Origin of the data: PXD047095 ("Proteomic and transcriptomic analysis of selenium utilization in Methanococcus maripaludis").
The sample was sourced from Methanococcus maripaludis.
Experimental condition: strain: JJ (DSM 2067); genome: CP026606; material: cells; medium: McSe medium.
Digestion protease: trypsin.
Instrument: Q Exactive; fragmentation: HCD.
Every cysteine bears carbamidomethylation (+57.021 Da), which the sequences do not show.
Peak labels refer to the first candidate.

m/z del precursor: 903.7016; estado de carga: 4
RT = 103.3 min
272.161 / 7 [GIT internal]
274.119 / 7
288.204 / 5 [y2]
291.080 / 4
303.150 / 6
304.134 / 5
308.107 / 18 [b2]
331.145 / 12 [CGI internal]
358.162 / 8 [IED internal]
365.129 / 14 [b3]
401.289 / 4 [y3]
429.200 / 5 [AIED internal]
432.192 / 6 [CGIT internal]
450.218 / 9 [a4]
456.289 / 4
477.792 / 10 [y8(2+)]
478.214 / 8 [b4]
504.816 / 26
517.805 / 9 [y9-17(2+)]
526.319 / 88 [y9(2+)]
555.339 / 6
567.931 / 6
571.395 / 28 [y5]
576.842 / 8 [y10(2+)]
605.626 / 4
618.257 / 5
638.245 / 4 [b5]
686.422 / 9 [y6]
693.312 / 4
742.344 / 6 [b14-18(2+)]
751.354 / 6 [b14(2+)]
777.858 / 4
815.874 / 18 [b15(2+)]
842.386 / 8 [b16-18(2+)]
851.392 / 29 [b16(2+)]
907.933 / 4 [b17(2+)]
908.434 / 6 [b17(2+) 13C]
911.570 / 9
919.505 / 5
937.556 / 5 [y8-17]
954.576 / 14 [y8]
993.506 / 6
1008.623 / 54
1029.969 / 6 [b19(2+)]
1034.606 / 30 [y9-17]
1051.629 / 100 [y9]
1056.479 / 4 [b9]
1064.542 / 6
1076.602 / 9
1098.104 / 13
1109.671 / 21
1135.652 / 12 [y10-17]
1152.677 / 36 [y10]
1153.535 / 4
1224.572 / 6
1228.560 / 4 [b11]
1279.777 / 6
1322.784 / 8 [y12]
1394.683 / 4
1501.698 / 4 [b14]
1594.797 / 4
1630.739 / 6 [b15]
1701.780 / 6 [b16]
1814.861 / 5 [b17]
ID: FCGICPIAHATSSVEAIEDACGITPPK[Carbamyl]DGLLLR
Chance of being right: 90%
Explained intensity: 71%
Residues the ladder does not order: F1-C2, P6-H9, A10-T11, S12-V14, E18-D19, A20-C21, G22-I23, P26-K27, G29-L30, L32-R33